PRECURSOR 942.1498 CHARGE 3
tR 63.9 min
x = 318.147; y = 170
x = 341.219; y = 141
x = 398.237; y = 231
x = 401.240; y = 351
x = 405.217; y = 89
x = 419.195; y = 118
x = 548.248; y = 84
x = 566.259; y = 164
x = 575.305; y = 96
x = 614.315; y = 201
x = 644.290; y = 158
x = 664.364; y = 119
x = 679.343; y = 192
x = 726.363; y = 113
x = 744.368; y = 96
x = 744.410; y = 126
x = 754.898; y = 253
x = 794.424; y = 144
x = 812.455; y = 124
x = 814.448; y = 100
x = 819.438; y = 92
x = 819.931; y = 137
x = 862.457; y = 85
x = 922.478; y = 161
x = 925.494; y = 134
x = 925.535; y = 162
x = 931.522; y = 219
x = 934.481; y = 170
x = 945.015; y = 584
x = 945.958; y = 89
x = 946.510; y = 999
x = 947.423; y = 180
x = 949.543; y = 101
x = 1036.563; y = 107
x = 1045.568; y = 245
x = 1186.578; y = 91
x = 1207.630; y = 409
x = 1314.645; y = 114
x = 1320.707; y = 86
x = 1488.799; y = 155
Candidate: GDTQVLC(+57.02)TVTLGAPAEAQSLDSLVGPPK [about even, 60%]; alternatively another sequence or form [about even, 40%]
Measured neutral mass: 2823.428 Da
Peak identities: 341.219 y3; 398.237 y4; 614.315 b6; 754.898 y15^2; 812.455 y8; 925.535 y9

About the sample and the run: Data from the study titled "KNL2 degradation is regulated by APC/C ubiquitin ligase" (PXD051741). organism=Arabidopsis thaliana. Experimental condition: extract: IgG bead affinity purification, in-gel tryptic digest. The protease used was trypsin. The measurements were made on maXis.